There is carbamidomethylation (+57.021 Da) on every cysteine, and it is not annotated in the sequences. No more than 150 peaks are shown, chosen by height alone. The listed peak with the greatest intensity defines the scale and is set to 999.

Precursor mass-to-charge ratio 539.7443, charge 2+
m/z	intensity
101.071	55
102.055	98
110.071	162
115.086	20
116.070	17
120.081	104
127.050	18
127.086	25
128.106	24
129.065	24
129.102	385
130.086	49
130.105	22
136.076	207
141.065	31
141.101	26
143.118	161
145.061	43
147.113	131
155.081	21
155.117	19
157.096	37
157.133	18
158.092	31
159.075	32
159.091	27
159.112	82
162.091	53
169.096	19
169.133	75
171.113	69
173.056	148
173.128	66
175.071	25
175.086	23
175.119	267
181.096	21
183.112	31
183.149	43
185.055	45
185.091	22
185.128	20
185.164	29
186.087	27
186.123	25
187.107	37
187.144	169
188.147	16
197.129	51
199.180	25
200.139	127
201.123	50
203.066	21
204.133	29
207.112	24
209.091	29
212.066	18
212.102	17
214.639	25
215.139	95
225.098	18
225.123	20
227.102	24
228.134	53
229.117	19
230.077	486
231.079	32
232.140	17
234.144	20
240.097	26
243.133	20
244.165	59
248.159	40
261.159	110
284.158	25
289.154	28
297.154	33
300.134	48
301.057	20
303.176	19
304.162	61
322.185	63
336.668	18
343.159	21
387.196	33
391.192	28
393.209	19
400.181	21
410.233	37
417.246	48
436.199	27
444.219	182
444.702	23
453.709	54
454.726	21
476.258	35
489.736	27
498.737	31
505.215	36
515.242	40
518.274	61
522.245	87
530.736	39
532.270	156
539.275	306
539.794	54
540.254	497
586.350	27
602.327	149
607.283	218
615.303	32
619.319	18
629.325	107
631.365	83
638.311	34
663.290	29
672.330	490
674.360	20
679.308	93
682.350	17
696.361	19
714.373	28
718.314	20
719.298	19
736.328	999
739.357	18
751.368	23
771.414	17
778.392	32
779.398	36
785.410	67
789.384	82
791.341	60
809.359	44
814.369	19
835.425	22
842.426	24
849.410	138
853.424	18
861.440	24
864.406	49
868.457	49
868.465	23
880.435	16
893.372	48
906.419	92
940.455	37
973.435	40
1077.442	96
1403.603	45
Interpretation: DGGLGM[Oxidation]DLER, confident
Modified residues: oxidation on M6 | Elemental formula: C42H71N13O18S | Theoretical neutral mass: 1077.4761 Da | Error: -1.9 ppm | Share of listed intensity explained: 33% | Bonds covered: 8 of 9 | Observed mass: 1077.474 Da
Explained peaks:
ion	m/z
y1	175.119
y2	304.162
y3	417.246
y4	532.270
y5	679.308
y6	736.328
y7	849.410
b2	173.056
b3	230.077
b4	343.159
b5	400.181
y1-NH3	158.092
y4-NH3	515.242
y6-CH4SO	672.330
y6-H2O	718.314
y6-NH3	719.298
y7-CH4SO	785.410
b3-H2O	212.066
a2	145.061
precursor-H2O++	530.736
int. GGL	228.134
immonium E	102.055
b3 13C	231.079

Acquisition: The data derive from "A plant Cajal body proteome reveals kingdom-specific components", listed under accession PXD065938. Organism: Nicotiana benthamiana. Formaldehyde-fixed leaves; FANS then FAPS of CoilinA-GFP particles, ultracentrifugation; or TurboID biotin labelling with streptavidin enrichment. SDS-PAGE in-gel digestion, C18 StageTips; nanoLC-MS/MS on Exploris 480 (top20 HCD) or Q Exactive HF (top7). Recorded for this sample: material: leaf nuclear fractions and isolated Cajal bodies; extract: fluorescence-activated sorted nuclei and particles, crosslink reversed; method: label-free, Orbitrap Exploris 480, top20 HCD; pooled peak list. Digest: trypsin. Fragment m/z values are singly charged equivalents where a charge could be assigned, and as recorded otherwise.